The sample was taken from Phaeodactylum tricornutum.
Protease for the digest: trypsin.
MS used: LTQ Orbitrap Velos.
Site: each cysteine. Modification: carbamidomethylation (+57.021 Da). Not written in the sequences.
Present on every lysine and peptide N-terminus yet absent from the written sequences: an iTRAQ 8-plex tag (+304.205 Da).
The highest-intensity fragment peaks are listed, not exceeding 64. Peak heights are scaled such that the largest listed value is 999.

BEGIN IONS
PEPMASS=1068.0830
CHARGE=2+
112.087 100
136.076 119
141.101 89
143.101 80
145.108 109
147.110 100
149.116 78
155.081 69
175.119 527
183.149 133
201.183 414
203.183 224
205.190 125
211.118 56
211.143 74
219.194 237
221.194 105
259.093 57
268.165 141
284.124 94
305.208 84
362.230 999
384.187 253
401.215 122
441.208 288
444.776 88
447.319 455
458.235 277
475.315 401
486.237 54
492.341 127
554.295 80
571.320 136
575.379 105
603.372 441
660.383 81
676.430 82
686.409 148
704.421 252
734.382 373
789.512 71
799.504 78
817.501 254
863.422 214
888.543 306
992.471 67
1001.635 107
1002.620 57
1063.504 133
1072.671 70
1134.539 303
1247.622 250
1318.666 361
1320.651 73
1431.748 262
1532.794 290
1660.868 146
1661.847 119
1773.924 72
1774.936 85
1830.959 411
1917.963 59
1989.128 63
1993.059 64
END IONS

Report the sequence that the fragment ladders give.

Converting the precursor at m/z 1068.0830 (2+) to neutral mass gives 2134.151 Da.

From a start of water plus a proton (19.018), the y ions read from the C-terminal end:
y1 175.119: +156.101 = R
y3 401.215: +226.096 = a gap, perhaps E + P
y4 458.235: +57.020 = G
y5 571.320: +113.085 = L/I
y6 734.382: +163.062 = Y
y7 863.422: +129.040 = E
y8 992.471: +129.049 = E
y9 1063.504: +71.033 = A
y10 1134.539: +71.035 = A
y11 1247.622: +113.083 = L/I
y12 1318.666: +71.044 = A
y13 1431.748: +113.082 = L/I
y14 1532.794: +101.046 = T
y15 1660.868: +128.074 = Q
Taking the last y ion from MH+ leaves 474.29 = a gap that this step does not resolve

We read the b series from the N-terminus, starting from a proton (1.007):
b1 362.230: +361.223 = G with the terminal +304.21
b2 475.315: +113.085 = L/I
b3 603.372: +128.057 = Q
b4 704.421: +101.049 = T
b5 817.501: +113.080 = L/I
b6 888.543: +71.042 = A
b7 1001.635: +113.092 = L/I
b8 1072.671: +71.036 = A

So far the sequence reads GLQTLALAAEEYLG(226.096 Da)R, with masses in place of the unread parts. Mass does not tell L from I, so L stands for either.

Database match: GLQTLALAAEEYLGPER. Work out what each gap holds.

226.096: PE, 226.095 by calculation
Peptide mass: 2134.158 Da (calculated).

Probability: 99%
Identified fragments:
immonium R-NH3: 112.087
immonium Y: 136.076
int(GP): 155.081
y1: 175.119
int(EE): 259.093
int(LGP): 268.165
int(GPE): 284.124
b1: 362.230
y3-NH3: 384.187
y3: 401.215
y4-NH3: 441.208
a2: 447.319
y4: 458.235
b2: 475.315
y5-NH3: 554.295
y5: 571.320
a3: 575.379
b3: 603.372
a4: 676.430
b4-H2O: 686.409
b4: 704.421
y6: 734.382
a5: 789.512
b5-H2O: 799.504
b5: 817.501
y7: 863.422
b6: 888.543
y8: 992.471
b7: 1001.635
y9: 1063.504
b8: 1072.671
y10: 1134.539
y11: 1247.622
y12: 1318.666
y13: 1431.748
y14: 1532.794
y15: 1660.868
y16: 1773.924
y16 isotope: 1774.936